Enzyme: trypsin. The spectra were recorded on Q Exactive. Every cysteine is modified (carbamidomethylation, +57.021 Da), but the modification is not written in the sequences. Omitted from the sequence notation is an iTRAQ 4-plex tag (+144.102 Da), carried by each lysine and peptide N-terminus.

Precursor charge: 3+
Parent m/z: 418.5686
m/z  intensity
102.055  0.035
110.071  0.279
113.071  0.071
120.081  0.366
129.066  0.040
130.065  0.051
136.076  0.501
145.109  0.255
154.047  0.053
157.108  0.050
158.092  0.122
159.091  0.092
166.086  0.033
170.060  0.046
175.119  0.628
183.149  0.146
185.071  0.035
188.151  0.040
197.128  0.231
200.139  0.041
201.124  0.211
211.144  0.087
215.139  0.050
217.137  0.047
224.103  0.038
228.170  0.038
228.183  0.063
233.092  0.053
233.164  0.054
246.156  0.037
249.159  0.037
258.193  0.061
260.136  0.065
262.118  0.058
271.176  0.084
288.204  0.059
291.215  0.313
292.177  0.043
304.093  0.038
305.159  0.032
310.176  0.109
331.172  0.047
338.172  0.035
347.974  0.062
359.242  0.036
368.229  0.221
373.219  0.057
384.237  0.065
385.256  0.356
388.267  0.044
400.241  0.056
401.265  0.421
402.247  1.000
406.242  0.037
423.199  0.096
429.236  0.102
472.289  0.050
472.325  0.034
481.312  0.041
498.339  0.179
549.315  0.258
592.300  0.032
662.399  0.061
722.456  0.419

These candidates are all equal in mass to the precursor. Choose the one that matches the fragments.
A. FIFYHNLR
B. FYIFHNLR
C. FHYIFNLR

Choice C (FHYIFNLR).

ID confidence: 99%
Assignments: 110.071: imm. H | 120.081: imm. F | 136.076: imm. Y | 145.109: cleaved tag | 157.108: y1-H2O | 158.092: y1-NH3 | 175.119: y1 | 262.118: internal-FN | 271.176: y2-NH3 | 288.204: y2 | 292.177: b1 | 384.237: y3-H2O | 402.247: y3 | 429.236: b2 | 549.315: y4 | 592.300: b3 | 662.399: y5